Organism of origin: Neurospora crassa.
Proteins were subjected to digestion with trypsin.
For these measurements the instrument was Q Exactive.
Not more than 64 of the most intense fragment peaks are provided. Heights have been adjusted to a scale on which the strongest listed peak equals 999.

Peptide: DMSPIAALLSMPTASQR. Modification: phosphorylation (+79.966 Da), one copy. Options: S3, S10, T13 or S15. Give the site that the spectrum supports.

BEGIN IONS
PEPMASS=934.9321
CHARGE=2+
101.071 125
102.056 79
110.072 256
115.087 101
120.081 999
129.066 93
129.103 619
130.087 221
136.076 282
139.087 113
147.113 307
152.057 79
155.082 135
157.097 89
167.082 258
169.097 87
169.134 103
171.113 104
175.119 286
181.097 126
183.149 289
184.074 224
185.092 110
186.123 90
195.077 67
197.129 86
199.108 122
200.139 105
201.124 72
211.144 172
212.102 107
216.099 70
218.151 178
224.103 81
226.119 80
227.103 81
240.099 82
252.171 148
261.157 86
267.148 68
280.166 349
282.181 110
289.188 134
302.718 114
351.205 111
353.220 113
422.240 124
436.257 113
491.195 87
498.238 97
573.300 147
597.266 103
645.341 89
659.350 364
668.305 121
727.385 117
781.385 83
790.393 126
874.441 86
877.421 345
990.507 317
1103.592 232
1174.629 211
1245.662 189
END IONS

Placement on S3 fits y9 at 990.507, y10 at 1103.592 and y11 at 1174.629; placement on S10 does not. Agreement with y6 at 659.350, y9 at 990.507 and y10 at 1103.592 is found for S3 but not for T13. Placement on S3 fits y6 at 659.350, y9 at 990.507 and y10 at 1103.592; placement on S15 does not. The modification sits at S3, so the peptide is DMS[Phospho]PIAALLSMPTASQR.

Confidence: 99%
Peak identities: imm(Q) = 101.071; y1 = 175.119; PIA internal = 282.181; PIAA internal = 353.220; b6-H3PO4 = 597.266; y6 = 659.350; b7-H3PO4 = 668.305; y7 = 790.393; y8 = 877.421; y9 = 990.507; y10 = 1103.592; y11 = 1174.629; y12 = 1245.662